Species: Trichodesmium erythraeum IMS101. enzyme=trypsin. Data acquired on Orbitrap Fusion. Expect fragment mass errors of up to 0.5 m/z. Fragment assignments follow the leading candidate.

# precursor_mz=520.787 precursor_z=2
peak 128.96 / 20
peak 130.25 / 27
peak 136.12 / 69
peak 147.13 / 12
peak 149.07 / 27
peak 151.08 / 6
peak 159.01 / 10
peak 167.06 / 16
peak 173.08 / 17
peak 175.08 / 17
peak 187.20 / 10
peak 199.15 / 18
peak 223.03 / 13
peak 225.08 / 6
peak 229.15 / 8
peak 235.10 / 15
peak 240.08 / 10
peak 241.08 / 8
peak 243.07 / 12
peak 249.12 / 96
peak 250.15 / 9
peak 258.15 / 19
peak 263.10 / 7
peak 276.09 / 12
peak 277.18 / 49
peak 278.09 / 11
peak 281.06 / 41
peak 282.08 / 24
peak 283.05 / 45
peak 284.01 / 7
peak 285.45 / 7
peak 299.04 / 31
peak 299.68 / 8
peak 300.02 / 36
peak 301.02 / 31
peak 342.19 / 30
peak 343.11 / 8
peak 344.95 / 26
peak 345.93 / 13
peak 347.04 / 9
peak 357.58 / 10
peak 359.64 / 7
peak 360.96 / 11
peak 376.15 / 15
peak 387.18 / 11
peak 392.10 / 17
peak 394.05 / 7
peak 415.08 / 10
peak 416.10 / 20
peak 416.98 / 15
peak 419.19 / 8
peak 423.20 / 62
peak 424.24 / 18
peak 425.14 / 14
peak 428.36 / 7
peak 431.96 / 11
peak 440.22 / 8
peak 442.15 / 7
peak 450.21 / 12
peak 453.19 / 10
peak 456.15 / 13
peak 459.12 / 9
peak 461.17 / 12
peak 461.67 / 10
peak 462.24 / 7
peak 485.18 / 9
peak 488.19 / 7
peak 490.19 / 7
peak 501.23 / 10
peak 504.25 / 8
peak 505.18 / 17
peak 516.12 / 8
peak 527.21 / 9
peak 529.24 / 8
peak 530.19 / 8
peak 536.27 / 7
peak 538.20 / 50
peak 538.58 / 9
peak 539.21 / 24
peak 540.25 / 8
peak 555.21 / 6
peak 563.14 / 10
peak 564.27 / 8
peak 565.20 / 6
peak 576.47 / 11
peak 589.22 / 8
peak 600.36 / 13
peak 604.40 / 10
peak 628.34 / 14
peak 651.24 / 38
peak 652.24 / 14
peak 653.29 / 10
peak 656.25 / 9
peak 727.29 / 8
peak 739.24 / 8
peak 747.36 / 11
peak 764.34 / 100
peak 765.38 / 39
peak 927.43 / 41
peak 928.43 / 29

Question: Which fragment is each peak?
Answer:
147.13 → y1
276.09 → y2
423.20 → y3
538.20 → y4
651.24 → y5
764.34 → y6
927.43 → y7
277.18 → b2
249.12 → a2
747.36 → b6-H2O or y6-NH3
136.12 → Y immonium
424.24 → y3+i
652.24 → y5+i
928.43 → y7+i

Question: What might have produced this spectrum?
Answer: IYLIDFEK, 99%

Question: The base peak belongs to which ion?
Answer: The identity of the m/z 764.34 peak is y6: the last 6 residues (LIDFEK), charge 1+.

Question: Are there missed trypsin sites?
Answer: No missed sites.

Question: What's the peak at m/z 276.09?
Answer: That's y2 at m/z 276.09, in other words the last 2 residues (EK), charge 1+.

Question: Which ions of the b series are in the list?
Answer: b2.